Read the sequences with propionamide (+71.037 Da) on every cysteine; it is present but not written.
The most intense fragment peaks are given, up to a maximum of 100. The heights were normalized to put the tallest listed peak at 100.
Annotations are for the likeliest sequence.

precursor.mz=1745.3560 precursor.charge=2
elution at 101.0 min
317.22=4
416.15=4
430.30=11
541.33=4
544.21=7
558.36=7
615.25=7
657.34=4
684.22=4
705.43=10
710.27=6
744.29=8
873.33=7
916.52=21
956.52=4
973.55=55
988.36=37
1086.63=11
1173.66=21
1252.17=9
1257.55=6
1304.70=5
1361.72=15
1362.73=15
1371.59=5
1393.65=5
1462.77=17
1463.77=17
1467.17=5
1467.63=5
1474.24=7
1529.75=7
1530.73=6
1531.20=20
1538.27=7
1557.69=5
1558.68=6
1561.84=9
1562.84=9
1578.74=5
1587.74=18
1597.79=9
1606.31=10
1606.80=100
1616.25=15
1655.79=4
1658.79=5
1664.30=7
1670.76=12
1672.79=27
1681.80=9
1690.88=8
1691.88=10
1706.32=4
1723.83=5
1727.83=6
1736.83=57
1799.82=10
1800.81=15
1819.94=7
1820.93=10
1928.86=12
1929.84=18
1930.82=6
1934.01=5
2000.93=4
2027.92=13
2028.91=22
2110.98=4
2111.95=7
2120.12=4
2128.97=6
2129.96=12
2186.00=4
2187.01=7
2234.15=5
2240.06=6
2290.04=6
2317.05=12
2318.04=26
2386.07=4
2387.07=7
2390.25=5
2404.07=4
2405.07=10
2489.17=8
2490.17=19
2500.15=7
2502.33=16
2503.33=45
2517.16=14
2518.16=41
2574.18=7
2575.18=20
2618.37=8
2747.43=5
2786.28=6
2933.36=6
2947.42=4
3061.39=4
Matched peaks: 317.22: y3 +GLK; 430.30: y4 +L; 558.36: y5 +Q; 705.43: y6 +F; 916.52: y8 +PN; 973.55: y9 +G; 1086.63: y10 +I; 1173.66: y11 +S; 1304.70: y12 +M; 1361.72: y13 +G; 1462.77: y14 +T; 1561.84: y15 +V; 1690.88: y16 +E; 1819.94: y17 +E; 2502.33: y22; 1606.31: y28++; 416.15: b3 +YDH; 544.21: b4 +Q; 615.25: b5 +A; 744.29: b6 +E; 873.33: b7 +E; 988.36: b8 +D; 1257.55: b10 +LR; 1371.59: b11 +N; 1557.69: b12 +W; 1670.76: b13 +I; 1799.82: b14 +E; 1928.86: b15 +E; 2027.92: b16 +V; 2128.97: b17 +T; 2186.00: b18 +G; 2317.05: b19 +M; 2404.07: b20 +S; 2517.16: b21 +I; 2574.18: b22 +G; 541.33: y5-NH3; 956.52: y9-NH3; 1597.79: y28-NH3++; 2110.98: b17-H2O; 2111.95: b17-NH3; 2386.07: b20-H2O; 2387.07: b20-NH3; 2500.15: b21-NH3; 1578.74: b27-NH3++; 1736.83: precursor-NH3++; 657.34: PNFQLG internal; 1362.73: y13 13C; 1463.77: y14 13C; 1562.84: y15 13C; 1691.88: y16 13C; 2028.91: b16 13C; 2129.96: b17 13C; 2187.01: b18 13C; 2318.04: b19 13C; 2405.07: b20 13C; 2503.33: y22 13C; 2575.18: b22 13C
Best hit: YDHQAEEDLRNWIEEVTGMSIGPNFQLGLK
Confidence: confident, 99%
Theoretical neutral mass: 3488.6671 Da; Share of listed intensity explained: 60%; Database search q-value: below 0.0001; Species: Homo sapiens

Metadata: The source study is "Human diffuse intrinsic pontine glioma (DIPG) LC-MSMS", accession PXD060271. Species sampled: Homo sapiens. Protein digestion was performed with trypsin. Note that the data were acquired on Q Exactive HF with HCD fragmentation.